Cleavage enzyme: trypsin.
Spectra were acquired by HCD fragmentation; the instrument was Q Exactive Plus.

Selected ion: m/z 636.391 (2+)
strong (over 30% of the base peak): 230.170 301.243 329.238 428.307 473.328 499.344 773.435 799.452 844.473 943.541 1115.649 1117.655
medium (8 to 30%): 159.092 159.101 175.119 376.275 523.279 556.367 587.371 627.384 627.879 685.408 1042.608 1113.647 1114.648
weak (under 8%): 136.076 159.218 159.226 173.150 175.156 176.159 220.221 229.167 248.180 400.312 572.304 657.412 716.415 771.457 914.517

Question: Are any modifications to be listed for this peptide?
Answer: Yes, report a TMT 6/10/11-plex tag on the N-terminus and a TMT 6/10/11-plex tag on K8.

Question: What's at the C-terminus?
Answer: K (lysine).

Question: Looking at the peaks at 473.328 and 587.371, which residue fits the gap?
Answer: The difference is 114.043, which corresponds to asparagine (N), residue mass 114.043.

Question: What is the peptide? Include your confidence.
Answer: (tmt)-VVAGENPK(tmt)
ID confidence: near certain, 99%

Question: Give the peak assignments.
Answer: 230.170: tag ion | 301.243: a1 | 329.238: b1 | 376.275: y1 | 400.312: a2 | 428.307: b2 | 473.328: y2 | 499.344: b3 | 556.367: b4 | 587.371: y3 | 627.384: parent-H2O++ | 627.879: parent-NH3++ | 657.412: a5 | 685.408: b5 | 716.415: y4 | 771.457: a6 | 773.435: y5 | 799.452: b6 | 844.473: y6 | 943.541: y7

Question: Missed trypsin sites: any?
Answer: No missed sites.

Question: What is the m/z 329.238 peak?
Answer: For m/z 329.238, the assignment is b1: the first residue (V), charge 1+.

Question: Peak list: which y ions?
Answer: y1, y2, y3, y4, y5, y6 and y7.

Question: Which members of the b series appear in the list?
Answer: b1, b2, b3, b4, b5 and b6.